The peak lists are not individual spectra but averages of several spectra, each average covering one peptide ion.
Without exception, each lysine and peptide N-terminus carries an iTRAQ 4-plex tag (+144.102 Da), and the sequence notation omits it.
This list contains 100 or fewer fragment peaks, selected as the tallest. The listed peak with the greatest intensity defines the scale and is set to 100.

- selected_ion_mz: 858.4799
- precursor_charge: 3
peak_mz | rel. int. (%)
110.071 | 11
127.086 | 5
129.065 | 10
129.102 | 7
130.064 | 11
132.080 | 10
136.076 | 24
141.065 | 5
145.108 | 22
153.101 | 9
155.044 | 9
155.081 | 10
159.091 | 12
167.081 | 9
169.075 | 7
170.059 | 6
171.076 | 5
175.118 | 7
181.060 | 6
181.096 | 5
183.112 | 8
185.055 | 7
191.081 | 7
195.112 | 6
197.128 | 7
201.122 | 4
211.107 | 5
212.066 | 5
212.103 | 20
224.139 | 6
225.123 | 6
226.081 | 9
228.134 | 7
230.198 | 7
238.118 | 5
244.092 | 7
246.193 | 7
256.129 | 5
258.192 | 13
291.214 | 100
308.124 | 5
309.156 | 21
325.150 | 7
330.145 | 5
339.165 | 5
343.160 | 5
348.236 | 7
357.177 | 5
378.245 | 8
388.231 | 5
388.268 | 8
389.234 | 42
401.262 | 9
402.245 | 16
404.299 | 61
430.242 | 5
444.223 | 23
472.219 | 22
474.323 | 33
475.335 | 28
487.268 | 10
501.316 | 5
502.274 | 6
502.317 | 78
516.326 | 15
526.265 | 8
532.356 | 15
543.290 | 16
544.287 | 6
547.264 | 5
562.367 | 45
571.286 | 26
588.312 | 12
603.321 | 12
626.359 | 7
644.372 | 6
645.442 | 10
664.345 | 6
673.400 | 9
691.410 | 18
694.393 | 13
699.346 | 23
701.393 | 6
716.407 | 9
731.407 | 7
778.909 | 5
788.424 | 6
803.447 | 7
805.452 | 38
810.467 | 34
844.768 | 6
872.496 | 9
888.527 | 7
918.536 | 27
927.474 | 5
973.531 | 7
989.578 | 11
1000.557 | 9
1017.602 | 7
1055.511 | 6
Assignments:
* 291.214 = y1 +K
* 404.299 = y2 +L
* 475.335 = y3 +A
* 562.367 = y4 +S
* 691.410 = y5 +E
* 805.452 = y6 +N
* 918.536 = y7 +L
* 1017.602 = y8 +V
* 258.192 = b1 +I
* 389.234 = b2 +M
* 502.317 = b3 +I
* 810.467 = b6 +PPN
* 973.531 = b7 +Y
* 673.400 = y5-H2O
* 788.424 = y6-NH3
* 230.198 = a1
* 474.323 = a3
* 195.112 = PP internal
* 212.103 = PN internal
* 226.081 = NE-H2O internal
* 228.134 = VQ internal
* 244.092 = NE internal
* 309.156 = PPN internal
* 325.150 = NEV-H2O internal
* 339.165 = LNE-H2O internal
* 343.160 = NEV internal
* 357.177 = LNE internal
* 472.219 = PPNY internal
* 571.286 = PPNYV internal
* 699.346 = PPNYVQ internal
* 136.076 = Y immonium
* 145.108 = tag ion
Possible peptides:
1) IMIPPNYVQLNEVLNESALK, near certain
Modified residues: only the fixed ones; Chemical formula: C111[13C]6H193N27[15N]2O33S; Matched intensity: 58%; Order not shown by the fragments: P4-N6, V8-E12

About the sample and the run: Sample organism: Plasmodium falciparum. Note that fragmentation was by HCD.